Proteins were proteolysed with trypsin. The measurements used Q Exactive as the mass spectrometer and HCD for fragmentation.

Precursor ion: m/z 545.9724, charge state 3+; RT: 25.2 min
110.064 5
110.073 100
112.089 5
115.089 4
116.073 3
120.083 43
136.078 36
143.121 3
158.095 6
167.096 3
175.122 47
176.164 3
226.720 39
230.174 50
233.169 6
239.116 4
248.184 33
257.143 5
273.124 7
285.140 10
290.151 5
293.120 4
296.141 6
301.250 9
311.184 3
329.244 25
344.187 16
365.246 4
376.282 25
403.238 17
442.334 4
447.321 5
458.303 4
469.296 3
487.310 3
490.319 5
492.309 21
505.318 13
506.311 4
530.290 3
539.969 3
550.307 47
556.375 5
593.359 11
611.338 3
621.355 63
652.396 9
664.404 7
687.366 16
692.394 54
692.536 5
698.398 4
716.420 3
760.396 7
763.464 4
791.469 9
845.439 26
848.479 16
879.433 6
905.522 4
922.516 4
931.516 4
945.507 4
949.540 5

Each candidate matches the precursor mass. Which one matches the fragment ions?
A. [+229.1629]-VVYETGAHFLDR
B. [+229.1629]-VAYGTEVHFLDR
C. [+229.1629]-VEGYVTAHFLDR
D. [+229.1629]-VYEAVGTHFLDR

D
Matched b and y ions per candidate: 8 for A, 8 for B, 8 for C and 14 for D.

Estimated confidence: confident
Fragment ions:
175.122 → y1
290.151 → y2
403.238 → y3
550.307 → y4
687.366 → y5
344.187 → y5²⁺
845.439 → y7
329.244 → b1
492.309 → b2
621.355 → b3
692.394 → b4
791.469 → b5
848.479 → b6
949.540 → b7
158.095 → y1-NH3
273.124 → y2-NH3
931.516 → b7-H2O
301.250 → a1
593.359 → a3
664.404 → a4
763.464 → a5
539.969 → prec-H2O³⁺
239.116 → int TH
257.143 → int HF-CO
285.140 → int HF
293.120 → int YE
296.141 → int GTH
110.073 → imm(H)
112.089 → imm(R-NH3)
120.083 → imm(F)
136.078 → imm(Y)
230.174 → cleaved tag